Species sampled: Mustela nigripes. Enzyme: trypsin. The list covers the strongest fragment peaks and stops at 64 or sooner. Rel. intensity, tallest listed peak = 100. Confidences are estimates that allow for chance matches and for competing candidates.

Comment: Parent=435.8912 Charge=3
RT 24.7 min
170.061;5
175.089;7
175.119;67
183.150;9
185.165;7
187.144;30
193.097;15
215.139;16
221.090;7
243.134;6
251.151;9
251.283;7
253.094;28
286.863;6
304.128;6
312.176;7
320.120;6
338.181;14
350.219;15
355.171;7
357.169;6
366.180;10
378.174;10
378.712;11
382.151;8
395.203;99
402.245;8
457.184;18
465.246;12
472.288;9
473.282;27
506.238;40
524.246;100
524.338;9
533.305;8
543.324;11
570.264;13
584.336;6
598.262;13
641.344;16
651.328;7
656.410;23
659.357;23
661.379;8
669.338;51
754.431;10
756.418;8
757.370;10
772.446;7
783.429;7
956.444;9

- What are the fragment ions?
  524.246 -> y4 | 395.203 -> y3 | 175.119 -> y1 | 669.338 -> b6 | 506.238 -> y4-H2O | 253.094 -> int. HD | 457.184 -> int. HDFG | 641.344 -> a6 | 215.139 -> int. LE-CO | 350.219 -> b3 | 193.097 -> int. GY-CO | 338.181 -> y2 | 465.246 -> b4 | 366.180 -> int. LHD | 378.174 -> y3-NH3 | 956.444 -> y8 | 251.151 -> int. LH | 185.165 -> a2 | 651.328 -> b6-H2O | 221.090 -> int. GY | 243.134 -> int. LE

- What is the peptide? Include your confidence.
  VLHDFGLEGYR
Certainty: confident, 99%